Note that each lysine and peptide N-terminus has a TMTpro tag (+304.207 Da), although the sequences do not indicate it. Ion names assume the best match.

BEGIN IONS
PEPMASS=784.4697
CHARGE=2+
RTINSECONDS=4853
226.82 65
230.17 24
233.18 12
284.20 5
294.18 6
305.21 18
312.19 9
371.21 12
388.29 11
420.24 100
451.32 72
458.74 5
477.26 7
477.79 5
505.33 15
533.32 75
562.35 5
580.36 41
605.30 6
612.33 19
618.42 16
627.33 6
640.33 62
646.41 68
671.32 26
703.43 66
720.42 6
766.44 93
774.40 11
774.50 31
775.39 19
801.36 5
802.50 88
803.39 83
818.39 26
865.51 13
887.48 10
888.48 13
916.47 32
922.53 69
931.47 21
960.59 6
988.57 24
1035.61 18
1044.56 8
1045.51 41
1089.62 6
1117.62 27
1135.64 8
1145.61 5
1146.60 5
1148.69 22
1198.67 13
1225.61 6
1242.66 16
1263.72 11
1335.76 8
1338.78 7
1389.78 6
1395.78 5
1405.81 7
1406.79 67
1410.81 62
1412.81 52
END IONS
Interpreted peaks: y1 +K at 451.32, y2 +E at 580.36, y3 +W at 766.44, y4 +V at 865.51, y5 +G at 922.53, y6 +I at 1035.61, y7 +L at 1148.69, b1 +D at 420.24, b2 +L at 533.32, b3 +I at 646.41, b4 +G at 703.43, b5 +V at 802.50, b6 +W at 988.57, b7 +E at 1117.62, y2-H2O at 562.35, a2 at 505.33, a3 at 618.42, a5 at 774.50, a7 at 1089.62, internal-LIG at 284.20, intact tag at 305.21
Leading candidate: DLIGVWEK
How sure: secure, 99%
Calculated monoisotopic mass: 1566.9267 Da; Error: -1.2 ppm; Bonds covered: 7 of 7; Source protein: histidine kinase (Bd3367, Q6MI13); Organism: Bdellovibrio bacteriovorus; Residues whose order the peaks leave open: none

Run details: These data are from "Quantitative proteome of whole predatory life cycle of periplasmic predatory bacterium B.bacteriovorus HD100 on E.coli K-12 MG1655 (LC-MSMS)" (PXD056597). The sample under study is from Bdellovibrio bacteriovorus HD100. Experimental condition: strain: HD100 and K-12 MG1655; material: cell pellet; genotype: wild type; medium: Ca/HEPES buffer. Peptides were generated by digestion with trypsin. MS/MS acquired on Orbitrap Fusion Lumos.